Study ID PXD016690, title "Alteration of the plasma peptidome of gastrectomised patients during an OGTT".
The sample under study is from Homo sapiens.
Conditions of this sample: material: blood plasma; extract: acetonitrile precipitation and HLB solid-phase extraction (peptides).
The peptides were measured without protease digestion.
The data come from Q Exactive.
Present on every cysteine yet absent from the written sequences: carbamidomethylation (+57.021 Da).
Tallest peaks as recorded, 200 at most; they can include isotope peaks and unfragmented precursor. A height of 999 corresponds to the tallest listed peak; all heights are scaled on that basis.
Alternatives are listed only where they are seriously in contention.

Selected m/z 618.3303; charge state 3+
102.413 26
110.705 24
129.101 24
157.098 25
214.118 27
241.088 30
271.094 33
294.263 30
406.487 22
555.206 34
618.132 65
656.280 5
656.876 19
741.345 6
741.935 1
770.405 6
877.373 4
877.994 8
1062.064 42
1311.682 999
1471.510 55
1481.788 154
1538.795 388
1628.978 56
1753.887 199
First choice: VGGTGGIGGVGGTGGVGNRAPR, 0.90
Modified residues: none | Error: +1.5 ppm | Bonds covered: 6 of 21 | Source protein: Multimerin-1 (MMRN1, Q13201) | Protein positions: 159-180 | Measured neutral mass: 1851.969 Da | Order not shown by the fragments: G6-I7, G8-R22
Fragment matches:
- 1311.682: y15
- 1538.795: y18
- 1753.887: y21
- 1481.788: y17
- 214.118: b3
- 157.098: b2
- 129.101: a2